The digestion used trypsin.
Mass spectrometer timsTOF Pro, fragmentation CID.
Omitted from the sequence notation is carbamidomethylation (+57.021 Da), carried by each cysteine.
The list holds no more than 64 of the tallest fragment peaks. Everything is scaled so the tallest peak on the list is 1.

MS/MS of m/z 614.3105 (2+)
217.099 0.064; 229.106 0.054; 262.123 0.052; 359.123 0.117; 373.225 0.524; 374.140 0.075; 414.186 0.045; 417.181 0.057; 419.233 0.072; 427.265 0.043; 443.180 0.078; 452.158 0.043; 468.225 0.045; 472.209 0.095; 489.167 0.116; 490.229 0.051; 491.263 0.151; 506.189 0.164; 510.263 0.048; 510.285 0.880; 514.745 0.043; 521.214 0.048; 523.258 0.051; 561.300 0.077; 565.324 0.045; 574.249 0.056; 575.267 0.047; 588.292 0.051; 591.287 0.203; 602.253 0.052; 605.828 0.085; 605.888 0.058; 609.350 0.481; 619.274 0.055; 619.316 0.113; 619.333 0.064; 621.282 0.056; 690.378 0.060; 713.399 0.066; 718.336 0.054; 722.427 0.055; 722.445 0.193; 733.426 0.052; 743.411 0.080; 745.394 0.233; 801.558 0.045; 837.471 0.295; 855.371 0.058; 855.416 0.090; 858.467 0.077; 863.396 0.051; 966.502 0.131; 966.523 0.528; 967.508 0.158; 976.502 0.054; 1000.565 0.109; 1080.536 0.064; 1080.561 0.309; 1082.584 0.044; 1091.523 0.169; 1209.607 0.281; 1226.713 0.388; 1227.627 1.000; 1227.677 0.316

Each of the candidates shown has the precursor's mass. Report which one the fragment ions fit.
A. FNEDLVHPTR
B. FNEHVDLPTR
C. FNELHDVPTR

A
Match counts for b and y ions: 13 for A, 7 for B and 7 for C.

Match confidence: 99%
Matched peaks: 262.123 b2, 359.123 internal NED, 373.225 y3, 374.140 b3-17, 419.233 y7^2+, 468.225 b8-17^2+, 489.167 b4-17, 506.189 b4, 510.285 y4, 602.253 b5-17, 609.350 y5, 619.274 b5, 718.336 b6, 722.427 y6, 837.471 y7, 855.416 b7, 966.502 y8, 967.508 y8 isotope, 1080.536 y9